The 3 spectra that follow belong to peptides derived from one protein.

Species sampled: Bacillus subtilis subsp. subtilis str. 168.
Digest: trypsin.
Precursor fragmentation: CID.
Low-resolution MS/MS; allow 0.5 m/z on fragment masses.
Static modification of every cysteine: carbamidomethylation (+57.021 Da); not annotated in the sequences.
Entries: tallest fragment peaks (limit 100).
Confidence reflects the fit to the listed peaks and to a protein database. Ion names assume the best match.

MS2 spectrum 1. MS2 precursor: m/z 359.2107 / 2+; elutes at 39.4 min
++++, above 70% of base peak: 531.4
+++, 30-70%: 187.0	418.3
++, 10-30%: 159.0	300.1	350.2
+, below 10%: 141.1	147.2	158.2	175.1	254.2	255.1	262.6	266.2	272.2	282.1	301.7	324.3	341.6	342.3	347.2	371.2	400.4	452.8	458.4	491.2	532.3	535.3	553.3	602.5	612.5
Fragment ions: 147.2 y1, 347.2 y3, 418.3 y4, 531.4 y5, 266.2 y5^2+, 187.0 b2, 300.1 b3, 371.2 b4, 282.1 b3-18, 553.3 b6-18, 159.0 a2, 272.2 a3, 350.2 p-18^2+, 532.3 y5 M+1
Candidates, best first:
1) DALASIK (99%)

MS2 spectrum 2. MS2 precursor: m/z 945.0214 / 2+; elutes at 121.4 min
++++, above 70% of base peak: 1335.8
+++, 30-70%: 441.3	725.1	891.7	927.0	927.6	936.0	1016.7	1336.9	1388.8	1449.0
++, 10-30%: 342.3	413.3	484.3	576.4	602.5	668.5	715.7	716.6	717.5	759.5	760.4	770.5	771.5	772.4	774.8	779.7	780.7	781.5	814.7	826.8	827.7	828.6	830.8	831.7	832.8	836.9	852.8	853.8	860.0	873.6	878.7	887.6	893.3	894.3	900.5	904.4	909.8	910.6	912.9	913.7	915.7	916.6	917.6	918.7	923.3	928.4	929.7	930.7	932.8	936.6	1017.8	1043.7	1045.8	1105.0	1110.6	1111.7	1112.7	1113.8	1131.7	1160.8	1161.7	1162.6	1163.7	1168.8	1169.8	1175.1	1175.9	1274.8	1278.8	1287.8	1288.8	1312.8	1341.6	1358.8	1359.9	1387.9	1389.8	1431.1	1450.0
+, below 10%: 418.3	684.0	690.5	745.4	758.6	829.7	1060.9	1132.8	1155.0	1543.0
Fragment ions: 418.3 y4, 602.5 y6, 717.5 y7, 1016.7 y10, 1131.7 y11, 1278.8 y12, 1335.8 y13, 668.5 y13^2+, 1449.0 y14, 725.1 y14^2+, 887.6 y17^2+, 342.3 b3, 441.3 b4, 758.6 b7, 873.6 b8, 1287.8 b12, 1358.8 b13, 1543.0 b15, 413.3 a4, 936.0 p-18^2+, 1017.8 y10 M+1, 1132.8 y11 M+1, 1288.8 b12 M+1, 1336.9 y13 M+1, 1359.9 b13 M+1, 1450.0 y14 M+1
Candidates, best first:
1) DILVIGFDGNKDALASIK (99%)

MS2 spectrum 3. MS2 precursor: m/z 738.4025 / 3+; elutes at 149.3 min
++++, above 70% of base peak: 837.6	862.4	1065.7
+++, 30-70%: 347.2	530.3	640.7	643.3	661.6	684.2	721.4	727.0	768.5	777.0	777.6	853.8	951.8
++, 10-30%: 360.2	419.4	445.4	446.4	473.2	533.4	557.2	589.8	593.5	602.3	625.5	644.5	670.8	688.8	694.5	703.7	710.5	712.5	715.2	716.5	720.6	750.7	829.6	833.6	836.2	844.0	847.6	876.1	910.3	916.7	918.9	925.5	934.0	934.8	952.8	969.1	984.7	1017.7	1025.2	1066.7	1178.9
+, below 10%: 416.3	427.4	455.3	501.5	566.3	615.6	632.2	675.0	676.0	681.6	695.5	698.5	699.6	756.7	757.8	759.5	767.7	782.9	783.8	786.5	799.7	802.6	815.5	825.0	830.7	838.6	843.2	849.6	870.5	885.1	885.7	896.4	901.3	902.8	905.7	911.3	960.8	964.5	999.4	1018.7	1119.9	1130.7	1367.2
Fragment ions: 347.2 y3, 446.4 y4, 593.5 y5, 837.6 y7, 419.4 y7^2+, 951.8 y8, 1065.7 y9, 533.4 y9^2+, 1178.9 y10, 640.7 y11^2+, 684.2 y12^2+, 777.0 y14^2+, 833.6 y15^2+, 862.4 y16^2+, 918.9 y17^2+, 661.6 b6, 847.6 b8, 675.0 y12-18^2+, 360.2 b3-18, 530.3 b5-18, 829.6 b8-18, 916.7 b9-18, 1017.7 b10-18, 1130.7 b11-18, 1025.2 b19-18^2+, 830.7 b8-18 M+1, 838.6 y7 M+1, 952.8 y8 M+1, 1018.7 b10-18 M+1, 1066.7 y9 M+1
Candidates, best first:
1) EFTIGLSVSTLNNPFFVSLK (99%)

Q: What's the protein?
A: Ribose import binding protein RbsB (rbsB, P36949).

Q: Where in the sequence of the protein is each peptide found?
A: EFTIGLSVSTLNNPFFVSLK (37-56), DILVIGFDGNKDALASIK (242-259), DALASIK (253-259).

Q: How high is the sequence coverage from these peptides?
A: Coverage by residue: 38 of 305 (12%).